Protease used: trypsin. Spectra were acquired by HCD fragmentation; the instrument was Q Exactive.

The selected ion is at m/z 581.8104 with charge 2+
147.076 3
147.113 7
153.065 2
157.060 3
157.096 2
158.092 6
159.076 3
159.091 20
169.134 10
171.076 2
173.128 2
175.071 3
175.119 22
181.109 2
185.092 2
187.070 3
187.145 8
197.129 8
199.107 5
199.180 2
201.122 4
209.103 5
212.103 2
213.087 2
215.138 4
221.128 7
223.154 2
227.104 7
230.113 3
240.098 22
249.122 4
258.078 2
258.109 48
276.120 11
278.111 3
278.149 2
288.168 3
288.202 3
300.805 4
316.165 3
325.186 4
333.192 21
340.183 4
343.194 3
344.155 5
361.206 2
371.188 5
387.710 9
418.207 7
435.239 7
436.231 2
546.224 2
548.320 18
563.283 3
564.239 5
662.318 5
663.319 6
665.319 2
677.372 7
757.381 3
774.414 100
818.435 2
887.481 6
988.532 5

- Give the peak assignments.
  a2 (147.076) | b2-H2O (157.060) | y1-NH3 (158.092) | b2 (175.071) | y1 (175.119) | int TL-CO (187.145) | int TL-H2O (197.129) | int PE-CO (199.107) | int TL (215.138) | int PE (227.104) | b3-H2O (258.109) | b3 (276.120) | b4-H2O (371.188) | y6(2+) (387.710) | y3-NH3 (418.207) | y3 (435.239) | y4 (548.320) | y6-NH3 (757.381) | y6 (774.414)

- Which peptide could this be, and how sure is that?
  SSTLPELPYR
P(correct): 99%

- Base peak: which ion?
  The ion y6 gives the peak at m/z 774.414; it corresponds to the last 6 residues (PELPYR), charge 1+.

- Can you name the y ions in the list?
  y1, y3, y4 and y6.

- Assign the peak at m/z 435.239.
  mz=435.239; ion=y3; description=the last 3 residues (PYR), charge 1+